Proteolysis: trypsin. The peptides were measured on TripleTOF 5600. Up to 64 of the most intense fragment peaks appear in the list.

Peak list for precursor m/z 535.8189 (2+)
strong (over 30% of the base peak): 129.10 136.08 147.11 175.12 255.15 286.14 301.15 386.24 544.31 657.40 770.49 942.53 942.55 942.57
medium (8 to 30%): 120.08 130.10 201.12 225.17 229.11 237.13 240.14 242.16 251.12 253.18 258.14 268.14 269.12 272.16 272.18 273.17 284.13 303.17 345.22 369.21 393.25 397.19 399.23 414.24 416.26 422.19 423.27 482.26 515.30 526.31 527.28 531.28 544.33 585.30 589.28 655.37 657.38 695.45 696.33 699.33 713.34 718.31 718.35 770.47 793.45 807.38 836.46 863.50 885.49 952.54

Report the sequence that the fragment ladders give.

Precursor m/z = 535.8189, charge = 2+, neutral mass = 1069.623 Da.

From a start of water plus a proton (19.018), the y ions read from the C-terminal end:
y1 175.12: +156.10 = R
y2 303.17: +128.05 = Q
y3 416.26: +113.09 = L/I
y4 544.31: +128.05 = Q
y5 657.40: +113.09 = L/I
y6 770.49: +113.09 = L/I
y8 942.53: +172.04 = possibly D + G
From the final y ion to the full peptide (MH+): 128.10 = K

Take a proton (1.007) as the start and read the b series from the N-terminus:
b? 301.15: +300.14 = a stretch that the mass alone does not identify
b? 414.24: +113.09 = L/I
b? 655.37: +241.13 = possibly L/I + Q
Subtracting water and the last b ion from MH+: 397.25 = a stretch that the mass alone does not identify

Together the steps give K[172.04]LLQLQR, with each open stretch written as its mass. L stands for leucine or isoleucine, which have the same mass.

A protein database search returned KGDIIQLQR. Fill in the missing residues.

GD accounts for the 172.04 gap (calc. 172.048).
Whole peptide: calculated 1069.624 Da, measured 1069.623.

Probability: 99%
Ions assigned: y1 at 175.12; y2 at 303.17; y3 at 416.26; y4 at 544.31; y5 at 657.40; y6 at 770.49; y8 at 942.53; b3 at 301.15; b4 at 414.24; b6 at 655.37; y3-17 at 399.23; b3-17 at 284.13; a4 at 386.24; internal-GDI at 286.14